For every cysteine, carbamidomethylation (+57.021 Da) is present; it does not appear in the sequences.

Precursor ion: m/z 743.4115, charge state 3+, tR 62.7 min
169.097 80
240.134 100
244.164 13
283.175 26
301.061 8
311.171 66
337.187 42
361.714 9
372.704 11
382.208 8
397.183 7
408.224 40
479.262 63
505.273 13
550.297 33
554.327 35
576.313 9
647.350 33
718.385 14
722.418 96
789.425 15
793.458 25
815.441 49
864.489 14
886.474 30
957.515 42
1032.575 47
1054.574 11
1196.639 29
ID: VRRLYAAGMRPAAAGTPAGVSR
Est. probability: 60%
Annotated peaks:
372.704 → y8++
815.441 → y9
408.224 → y9++
886.474 → y10
957.515 → y11
479.262 → y11++
1054.574 → y12
240.134 → internal PAA
311.171 → internal PAAA

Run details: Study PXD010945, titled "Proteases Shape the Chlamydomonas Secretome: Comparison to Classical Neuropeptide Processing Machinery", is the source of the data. The sample originates from Chlamydomonas reinhardtii. Experimental condition: material: soluble secretome of mating gametes; extract: SDS-PAGE gel slice, tryptic digest. Digest: trypsin. Instrument = Orbitrap Fusion.